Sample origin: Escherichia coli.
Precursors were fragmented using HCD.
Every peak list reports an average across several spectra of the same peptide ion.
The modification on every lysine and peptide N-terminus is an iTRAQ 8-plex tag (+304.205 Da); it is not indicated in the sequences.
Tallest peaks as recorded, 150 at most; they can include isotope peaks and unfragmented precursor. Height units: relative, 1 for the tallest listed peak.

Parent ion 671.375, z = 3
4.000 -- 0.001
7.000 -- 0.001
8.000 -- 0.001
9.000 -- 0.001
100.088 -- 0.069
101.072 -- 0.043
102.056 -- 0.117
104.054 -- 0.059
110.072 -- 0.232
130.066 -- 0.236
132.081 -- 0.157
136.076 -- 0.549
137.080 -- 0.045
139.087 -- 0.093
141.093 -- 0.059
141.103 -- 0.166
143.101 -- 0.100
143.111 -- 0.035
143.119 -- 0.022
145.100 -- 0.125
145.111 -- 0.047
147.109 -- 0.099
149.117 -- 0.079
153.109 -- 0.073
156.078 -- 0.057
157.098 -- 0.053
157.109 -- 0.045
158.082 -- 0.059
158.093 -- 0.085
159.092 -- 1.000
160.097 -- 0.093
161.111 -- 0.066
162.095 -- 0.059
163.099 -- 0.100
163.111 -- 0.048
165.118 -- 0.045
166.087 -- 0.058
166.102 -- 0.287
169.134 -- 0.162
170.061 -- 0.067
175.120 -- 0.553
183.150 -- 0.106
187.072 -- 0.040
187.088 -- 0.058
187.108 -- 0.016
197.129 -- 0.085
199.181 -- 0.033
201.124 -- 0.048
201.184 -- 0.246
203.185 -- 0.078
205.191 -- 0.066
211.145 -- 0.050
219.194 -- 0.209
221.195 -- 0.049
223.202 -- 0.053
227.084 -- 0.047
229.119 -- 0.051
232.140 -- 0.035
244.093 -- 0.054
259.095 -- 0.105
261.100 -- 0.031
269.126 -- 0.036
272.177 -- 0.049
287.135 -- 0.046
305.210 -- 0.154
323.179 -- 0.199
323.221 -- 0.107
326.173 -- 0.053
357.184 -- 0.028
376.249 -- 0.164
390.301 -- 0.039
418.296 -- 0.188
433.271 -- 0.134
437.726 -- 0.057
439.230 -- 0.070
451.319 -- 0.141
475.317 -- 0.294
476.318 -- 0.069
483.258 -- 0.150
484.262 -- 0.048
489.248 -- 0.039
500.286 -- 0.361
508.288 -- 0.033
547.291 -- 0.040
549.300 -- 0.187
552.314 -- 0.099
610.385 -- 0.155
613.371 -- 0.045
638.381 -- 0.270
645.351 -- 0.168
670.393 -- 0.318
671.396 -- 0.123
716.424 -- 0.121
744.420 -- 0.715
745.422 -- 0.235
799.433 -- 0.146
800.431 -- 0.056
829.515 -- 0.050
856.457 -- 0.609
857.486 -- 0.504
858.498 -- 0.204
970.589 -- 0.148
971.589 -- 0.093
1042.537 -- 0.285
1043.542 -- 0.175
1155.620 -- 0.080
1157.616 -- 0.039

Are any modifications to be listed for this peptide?
Nope.

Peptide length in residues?
16 residues long.

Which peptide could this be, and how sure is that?
  AGDPVILWGEGLPVER [secure]

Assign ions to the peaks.
102.056 imm. E, 157.109 y1-H2O, 158.093 y1-NH3, 159.092 imm. W, 160.097 imm. W M+1, 169.134 int PV-CO, 175.120 y1, 183.150 int LP-CO, 187.072 int GE, 197.129 int PV, 201.124 int VE-CO, 211.145 int LP, 229.119 int VE, 244.093 int GEG, 287.135 y2-NH3, 305.210 tag ion, 326.173 int PVE, 376.249 b1, 433.271 b2, 483.258 y4-NH3, 484.262 y4-NH3 M+1, 500.286 y4, 613.371 y5, 645.351 b4, 716.424 a5, 744.420 b5, 745.422 b5 M+1, 799.433 y7, 800.431 y7 M+1, 856.457 y8, 970.589 b7, 971.589 b7 M+1, 1042.537 y9, 1043.542 y9 M+1, 1155.620 y10

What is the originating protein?
Alanine racemase, biosynthetic (alr, P0A6B4), residues 318 to 333.